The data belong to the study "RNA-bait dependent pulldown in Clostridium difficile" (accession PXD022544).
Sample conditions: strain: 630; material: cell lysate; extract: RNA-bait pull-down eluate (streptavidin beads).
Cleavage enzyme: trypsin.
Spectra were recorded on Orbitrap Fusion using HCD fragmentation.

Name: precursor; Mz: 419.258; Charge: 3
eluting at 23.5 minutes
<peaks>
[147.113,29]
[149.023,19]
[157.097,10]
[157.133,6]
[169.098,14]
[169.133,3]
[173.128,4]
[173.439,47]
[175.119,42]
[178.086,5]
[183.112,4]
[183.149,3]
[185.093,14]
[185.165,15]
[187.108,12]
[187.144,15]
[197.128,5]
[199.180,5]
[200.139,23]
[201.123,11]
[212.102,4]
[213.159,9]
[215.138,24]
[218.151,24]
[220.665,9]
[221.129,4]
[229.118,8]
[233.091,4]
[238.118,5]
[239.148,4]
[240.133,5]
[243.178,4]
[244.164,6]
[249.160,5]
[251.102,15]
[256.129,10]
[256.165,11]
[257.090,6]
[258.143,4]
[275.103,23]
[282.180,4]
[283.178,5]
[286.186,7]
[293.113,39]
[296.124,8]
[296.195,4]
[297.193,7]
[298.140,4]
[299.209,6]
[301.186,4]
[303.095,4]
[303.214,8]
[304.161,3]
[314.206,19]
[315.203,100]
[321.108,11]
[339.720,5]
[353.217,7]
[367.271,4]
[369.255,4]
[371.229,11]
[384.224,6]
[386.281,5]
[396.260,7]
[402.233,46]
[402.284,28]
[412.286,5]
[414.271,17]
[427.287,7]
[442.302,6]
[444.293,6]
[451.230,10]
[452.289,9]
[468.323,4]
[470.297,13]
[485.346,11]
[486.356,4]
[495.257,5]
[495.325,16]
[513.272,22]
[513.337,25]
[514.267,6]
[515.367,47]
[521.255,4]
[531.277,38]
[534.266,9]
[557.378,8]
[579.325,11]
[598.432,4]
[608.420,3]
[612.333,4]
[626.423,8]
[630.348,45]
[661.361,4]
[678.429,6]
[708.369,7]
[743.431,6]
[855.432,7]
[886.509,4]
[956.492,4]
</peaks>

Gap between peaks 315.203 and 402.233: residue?
The distance between the peaks is 87.030, which fits the residue mass of serine (S), 87.032.

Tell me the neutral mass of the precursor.
1254.752 Da, obtained as 3 × (m/z − 1.00728).

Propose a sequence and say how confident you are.
AKTLVIVESPAK
Confidence: 0.99

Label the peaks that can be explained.
- y1+, 147.11
- b2-NH3+, 183.11
- b2+, 200.14
- y2-NH3+, 201.12
- y2+, 218.15
- int SPA-H2O, 238.12
- int SPA, 256.13
- b3-H2O+, 283.18
- int TLV-H2O, 296.20
- y3-H2O+, 297.19
- b3+, 301.19
- int TLV, 314.21
- y3+, 315.20
- y4-H2O+, 384.22
- b4-H2O+, 396.26
- y4+, 402.23
- b4+, 414.27
- int KTLV, 442.30
- a5+, 485.35
- b5-H2O+, 495.33
- b5+, 513.34
- y5+, 531.28
- a6+, 598.43
- y6-H2O+, 612.33
- b6+, 626.42
- y6+, 630.35
- y7+, 743.43

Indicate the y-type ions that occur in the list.
y1, y2, y3, y4, y5, y6 and y7.